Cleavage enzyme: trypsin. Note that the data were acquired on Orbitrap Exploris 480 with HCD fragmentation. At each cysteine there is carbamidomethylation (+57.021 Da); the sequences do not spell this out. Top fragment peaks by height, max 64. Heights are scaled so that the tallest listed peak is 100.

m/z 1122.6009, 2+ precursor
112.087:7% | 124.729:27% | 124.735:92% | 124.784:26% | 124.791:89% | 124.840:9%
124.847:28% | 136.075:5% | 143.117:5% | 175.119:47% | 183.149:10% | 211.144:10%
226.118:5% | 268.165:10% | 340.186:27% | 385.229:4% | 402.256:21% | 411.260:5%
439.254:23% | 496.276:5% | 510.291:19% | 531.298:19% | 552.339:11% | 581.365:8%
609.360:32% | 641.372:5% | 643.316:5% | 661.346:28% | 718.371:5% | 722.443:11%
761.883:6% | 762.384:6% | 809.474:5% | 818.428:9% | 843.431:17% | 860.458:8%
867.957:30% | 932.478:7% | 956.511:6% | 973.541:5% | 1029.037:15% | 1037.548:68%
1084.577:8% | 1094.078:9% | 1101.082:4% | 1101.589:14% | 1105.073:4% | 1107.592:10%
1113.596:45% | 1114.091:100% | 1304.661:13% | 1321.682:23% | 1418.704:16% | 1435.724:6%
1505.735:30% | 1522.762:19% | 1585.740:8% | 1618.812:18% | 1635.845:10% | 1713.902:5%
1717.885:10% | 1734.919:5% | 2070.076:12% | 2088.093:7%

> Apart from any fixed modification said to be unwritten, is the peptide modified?
No modifications to list.

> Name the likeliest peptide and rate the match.
GLPLEVISNGYQISLEEARR (very high, 99%)

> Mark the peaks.
1114.091 parent-NH3++; 1037.548 y18++; 175.119 y1; 1113.596 parent-H2O++; 609.360 b6; 867.957 y15++; 1505.735 y13-NH3; 661.346 y11++; 340.186 int(PLE); 439.254 int(PLEV); 1321.682 y11; 402.256 y3; 510.291 b5; 531.298 y4; 1522.762 y13; 1618.812 y14-NH3; 843.431 y7-NH3; 1418.704 y12-NH3; 1029.037 y18-NH3++; 1101.589 y9; 1304.661 y11-NH3; 2070.076 b19; 722.443 b7; 552.339 int(PLEVI); 1635.845 y14; 211.144 int(LP); 183.149 int(LP-CO); 268.165 b3; 1717.885 y15-NH3; 818.428 y14++; 1084.577 y9-NH3; 860.458 y7; 581.365 a6; 932.478 y16++; 112.087 R-NH3 immonium; 762.384 y13++ 13C; 1435.724 y12; 761.883 y13++; 956.511 y8-NH3; 143.117 a2; 718.371 y12++; 643.316 y5-NH3; 1734.919 y15; 809.474 b8; 1713.902 b16; 973.541 y8; 136.075 Y immonium; 385.229 y3-NH3

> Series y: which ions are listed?
y1, y3, y4, y7, y8, y9, y11, y12, y13, y14, y15, y16 and y18.